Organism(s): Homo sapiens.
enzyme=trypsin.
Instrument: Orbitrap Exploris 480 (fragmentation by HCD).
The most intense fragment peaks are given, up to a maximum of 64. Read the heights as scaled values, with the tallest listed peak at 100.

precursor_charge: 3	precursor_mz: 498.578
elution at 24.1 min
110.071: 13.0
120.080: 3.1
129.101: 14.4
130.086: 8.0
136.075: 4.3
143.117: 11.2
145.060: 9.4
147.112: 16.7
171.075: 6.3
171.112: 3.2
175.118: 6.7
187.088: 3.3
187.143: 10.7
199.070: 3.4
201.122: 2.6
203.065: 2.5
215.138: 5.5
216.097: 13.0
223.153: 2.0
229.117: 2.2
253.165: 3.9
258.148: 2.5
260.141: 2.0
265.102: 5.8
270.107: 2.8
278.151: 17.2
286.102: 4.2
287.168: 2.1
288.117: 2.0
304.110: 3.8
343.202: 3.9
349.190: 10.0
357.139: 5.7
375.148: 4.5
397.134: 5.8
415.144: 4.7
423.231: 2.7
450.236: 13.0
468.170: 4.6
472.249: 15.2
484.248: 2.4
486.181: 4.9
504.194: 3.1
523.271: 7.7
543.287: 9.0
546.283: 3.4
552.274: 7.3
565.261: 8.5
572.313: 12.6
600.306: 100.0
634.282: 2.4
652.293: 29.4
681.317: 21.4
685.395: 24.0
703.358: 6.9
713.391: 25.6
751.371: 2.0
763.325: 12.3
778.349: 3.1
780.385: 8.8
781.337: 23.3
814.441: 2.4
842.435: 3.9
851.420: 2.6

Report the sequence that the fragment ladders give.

The precursor's neutral mass is 1492.712 Da, given m/z 498.578 and charge 3+.

y series from the C-terminal end, starting value H2O + H+ (19.018):
y1 147.112: +128.094 = K
y2 278.151: +131.039 = M
y3 349.190: +71.039 = A
y4 450.236: +101.046 = T
y5 565.261: +115.025 = D
y6 652.293: +87.032 = S
y7 781.337: +129.044 = E
MH+ minus the last y ion: 712.38 = an open gap

b ladder from the N-terminus, baseline proton = 1.007:
b? 472.249: +471.242 = an open gap
b? 543.287: +71.038 = A
b? 600.306: +57.019 = G
b? 713.391: +113.085 = L/I
b? 842.435: +129.044 = E

From these steps alone: [471.242]AGLESDTAMK. L is written for L/I.

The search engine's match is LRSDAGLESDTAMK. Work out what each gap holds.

471.242 = LRSD (calculated 471.244)
Its calculated mass is 1492.719 Da, and the precursor gives 1492.712.

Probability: 99%
Peaks accounted for: 147.112 is y1; 278.151 is y2; 349.190 is y3; 450.236 is y4; 565.261 is y5; 652.293 is y6; 781.337 is y7; 472.249 is b4; 543.287 is b5; 600.306 is b6; 713.391 is b7; 842.435 is b8; 129.101 is y1-18; 130.086 is y1-17; 260.141 is y2-18; 634.282 is y6-18; 763.325 is y7-18; 253.165 is b2-17; 572.313 is a6; 685.395 is a7; 814.441 is a8; 143.117 is int. GL-28; 171.112 is int. GL; 203.065 is int. SD; 270.107 is int. DTA-18; 286.102 is int. SDT-18; 288.117 is int. DTA; 304.110 is int. SDT; 375.148 is int. SDTA